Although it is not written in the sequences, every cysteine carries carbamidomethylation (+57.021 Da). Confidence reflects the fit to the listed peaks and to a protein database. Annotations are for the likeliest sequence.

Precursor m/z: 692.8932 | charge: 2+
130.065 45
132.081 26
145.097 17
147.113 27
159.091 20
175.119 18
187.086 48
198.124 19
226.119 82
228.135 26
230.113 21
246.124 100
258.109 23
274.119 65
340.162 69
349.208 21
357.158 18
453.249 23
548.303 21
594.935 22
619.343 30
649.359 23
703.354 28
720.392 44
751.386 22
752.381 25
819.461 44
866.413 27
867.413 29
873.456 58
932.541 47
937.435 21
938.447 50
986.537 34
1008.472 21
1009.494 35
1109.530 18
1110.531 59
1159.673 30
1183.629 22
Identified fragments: 147.113 is y1+; 619.343 is y6+; 720.392 is y7+; 819.461 is y8+; 932.541 is y9+; 1159.673 is y11+; 226.119 is b2+; 340.162 is b3+; 453.249 is b4+; 198.124 is a2+
Peptide call: PQNILVTSSGQIK (confidence 99%)
PTMs: none
Formula: C60H105N17O20
Calculated monoisotopic mass: 1383.7722 Da
Precursor error: -0.2 ppm
Share of listed intensity explained: 30%
Bonds covered: 7 of 12
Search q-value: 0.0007
Source protein: Cyclin-dependent kinase 6 (CDK6, Q00534)
Protein's organism: Homo sapiens
Measured neutral mass: 1383.772 Da
Stretches of unproven order: P1-Q2, S8-I12

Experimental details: The material is from Homo sapiens. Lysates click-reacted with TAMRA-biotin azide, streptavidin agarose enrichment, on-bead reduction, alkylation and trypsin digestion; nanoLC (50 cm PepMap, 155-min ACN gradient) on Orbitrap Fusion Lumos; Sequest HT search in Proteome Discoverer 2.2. The sample: strain: OSU-CLL; material: cells; treatment: alkyne-tagged analog 19; time: 2 h; extract: click-chemistry biotin azide streptavidin pull-down, tryptic digest. Proteins were proteolysed with trypsin. Instrument used: Orbitrap Fusion Lumos. Fragmentation used: HCD.